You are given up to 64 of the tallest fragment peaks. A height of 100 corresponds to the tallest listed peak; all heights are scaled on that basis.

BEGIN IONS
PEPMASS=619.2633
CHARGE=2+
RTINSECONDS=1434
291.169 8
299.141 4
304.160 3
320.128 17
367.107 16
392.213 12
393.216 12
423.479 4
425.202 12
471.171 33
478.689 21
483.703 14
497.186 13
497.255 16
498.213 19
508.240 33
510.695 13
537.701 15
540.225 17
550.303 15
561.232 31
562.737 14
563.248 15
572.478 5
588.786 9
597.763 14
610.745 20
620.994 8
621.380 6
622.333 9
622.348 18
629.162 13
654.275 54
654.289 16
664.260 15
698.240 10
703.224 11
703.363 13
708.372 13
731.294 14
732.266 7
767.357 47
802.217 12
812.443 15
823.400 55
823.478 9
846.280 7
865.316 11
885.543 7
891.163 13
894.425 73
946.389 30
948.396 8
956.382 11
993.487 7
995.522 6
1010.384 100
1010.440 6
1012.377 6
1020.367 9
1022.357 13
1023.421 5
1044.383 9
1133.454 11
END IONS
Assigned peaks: 291.169 y3 +SGK, 392.213 y4 +T, 654.275 y6 +M[Oxidation]D, 767.357 y7 +L, 1010.384 y8 +Y[Phospho], 471.171 b3 +NIY[Phospho], 731.294 b5 +LM[Oxidation], 703.363 y7-CH4SO, 946.389 y8-CH4SO, 497.186 y8-NH3++, 610.745 precursor-NH3++
Candidate sequences:
1) NIY[Phospho]LM[Oxidation]DTSGK, 0.99
Elemental formula: C49H81N12O21PS
Theoretical neutral mass: 1236.5098 Da
Error: +1.8 ppm
Backbone bonds with an ion: 6 of 9
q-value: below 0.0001
Protein: Replication protein A 70 kDa DNA-binding subunit (RPA1, P27694)
Location: 345-354
Organism: Homo sapiens
Residues whose order the peaks leave open: N1-I2, S8-K10

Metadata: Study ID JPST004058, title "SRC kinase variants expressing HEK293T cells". Taxon: Homo sapiens. Proteins were subjected to digestion with trypsin.